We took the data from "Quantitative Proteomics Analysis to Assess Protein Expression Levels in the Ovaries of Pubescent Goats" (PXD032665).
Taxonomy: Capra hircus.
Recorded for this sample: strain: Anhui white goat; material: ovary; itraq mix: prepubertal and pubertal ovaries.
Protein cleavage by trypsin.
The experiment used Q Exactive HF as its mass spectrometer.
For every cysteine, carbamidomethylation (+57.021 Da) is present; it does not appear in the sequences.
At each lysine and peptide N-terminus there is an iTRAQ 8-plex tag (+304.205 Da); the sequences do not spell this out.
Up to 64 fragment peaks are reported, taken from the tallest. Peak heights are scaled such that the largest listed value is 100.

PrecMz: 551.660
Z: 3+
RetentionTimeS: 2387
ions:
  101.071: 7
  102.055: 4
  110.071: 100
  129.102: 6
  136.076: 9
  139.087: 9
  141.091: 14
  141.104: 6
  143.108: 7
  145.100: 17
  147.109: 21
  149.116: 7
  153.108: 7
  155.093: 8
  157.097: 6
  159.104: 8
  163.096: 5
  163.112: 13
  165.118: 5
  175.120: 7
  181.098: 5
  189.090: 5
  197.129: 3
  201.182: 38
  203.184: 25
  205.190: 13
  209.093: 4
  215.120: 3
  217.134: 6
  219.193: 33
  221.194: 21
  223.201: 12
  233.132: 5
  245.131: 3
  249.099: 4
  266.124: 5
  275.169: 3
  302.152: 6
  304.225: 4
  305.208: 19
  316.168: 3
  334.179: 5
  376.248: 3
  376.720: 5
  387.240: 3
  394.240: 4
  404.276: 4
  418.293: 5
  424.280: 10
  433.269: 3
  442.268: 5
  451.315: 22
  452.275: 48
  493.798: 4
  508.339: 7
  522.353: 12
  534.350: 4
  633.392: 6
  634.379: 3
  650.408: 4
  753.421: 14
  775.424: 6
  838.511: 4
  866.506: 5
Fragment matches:
| m/z | ion |
|---|---|
| 451.315 | y1 +K |
| 522.353 | y2 +A |
| 650.408 | y3 +Q |
| 394.240 | y4++ +H |
| 452.275 | b1 +F |
| 753.421 | b4 +PFG |
| 866.506 | b5 +I |
| 633.392 | y3-NH3 |
| 442.268 | y5-NH3++ |
| 424.280 | a1 |
| 838.511 | a5 |
| 101.071 | Q immonium |
| 110.071 | H immonium |
Top candidate: FPFGIHQAK
Estimated confidence: high
Mods: only the fixed ones | Chemical formula: C65[13C]14H121N19[15N]2O17 | Calculated monoisotopic mass: 1651.9660 Da | Share of listed intensity explained: 36% | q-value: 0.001 | Residues whose order the peaks leave open: P2-G4